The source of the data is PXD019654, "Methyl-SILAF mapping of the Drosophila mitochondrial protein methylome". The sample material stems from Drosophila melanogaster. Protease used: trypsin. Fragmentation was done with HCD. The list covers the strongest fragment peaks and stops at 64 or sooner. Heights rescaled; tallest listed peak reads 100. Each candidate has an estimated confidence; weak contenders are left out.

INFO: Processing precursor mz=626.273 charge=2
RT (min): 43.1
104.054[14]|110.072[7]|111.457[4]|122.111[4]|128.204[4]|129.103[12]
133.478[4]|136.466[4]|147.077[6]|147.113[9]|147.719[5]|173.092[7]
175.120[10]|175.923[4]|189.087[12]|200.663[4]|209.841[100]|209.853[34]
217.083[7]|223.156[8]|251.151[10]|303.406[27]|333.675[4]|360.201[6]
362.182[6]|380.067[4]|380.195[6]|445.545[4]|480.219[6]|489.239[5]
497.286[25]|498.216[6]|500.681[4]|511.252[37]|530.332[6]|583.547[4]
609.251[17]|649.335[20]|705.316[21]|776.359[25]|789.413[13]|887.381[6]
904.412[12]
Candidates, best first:
  DTMQASEEGQR (prob. 0.99)
Matched intensity: 22%
Backbone bonds with an ion: 7 of 10
Measured neutral mass: 1250.531 Da
Residues the ladder does not order: D1-T2, S6-E7, G9-Q10
Annotation: immonium M 104.054 | y1 175.120 | a2 189.087 | b2 217.083 | y3 360.201 | y4 489.239 | y6 705.316 | y7 776.359 | y8-NH3 887.381 | y8 904.412